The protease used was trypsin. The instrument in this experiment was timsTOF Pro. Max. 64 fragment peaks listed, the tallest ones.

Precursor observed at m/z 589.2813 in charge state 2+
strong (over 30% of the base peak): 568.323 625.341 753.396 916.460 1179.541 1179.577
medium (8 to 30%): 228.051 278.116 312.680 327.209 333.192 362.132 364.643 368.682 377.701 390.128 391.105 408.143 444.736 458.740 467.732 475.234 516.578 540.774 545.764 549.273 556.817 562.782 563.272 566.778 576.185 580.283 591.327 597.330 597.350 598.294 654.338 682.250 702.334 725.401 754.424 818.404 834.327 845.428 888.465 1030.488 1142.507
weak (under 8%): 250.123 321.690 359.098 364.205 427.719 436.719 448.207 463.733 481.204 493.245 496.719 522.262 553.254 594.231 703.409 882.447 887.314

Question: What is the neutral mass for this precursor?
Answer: Taking the proton mass 1.00728 off the m/z and then multiplying by 2 gives 1176.548 Da.

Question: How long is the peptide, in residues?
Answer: Length: 11 residues.

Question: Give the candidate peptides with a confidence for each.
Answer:
  VRAPGSGQYNE	firm

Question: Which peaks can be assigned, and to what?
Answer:
- b3, 327.209
- b6, 568.323
- b7, 625.341
- b8, 753.396
- b9, 916.460
- b9²⁺, 458.740
- b10, 1030.488
- y3-NH3, 408.143
- y8-NH3, 834.327
- a8, 725.401
- a9, 888.465
- prec-H2O²⁺, 580.283

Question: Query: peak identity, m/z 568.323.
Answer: The peak at m/z 568.323 is b6: the first 6 residues (VRAPGS), charge 1+.

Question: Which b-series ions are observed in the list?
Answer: b3, b6, b7, b8, b9 and b10.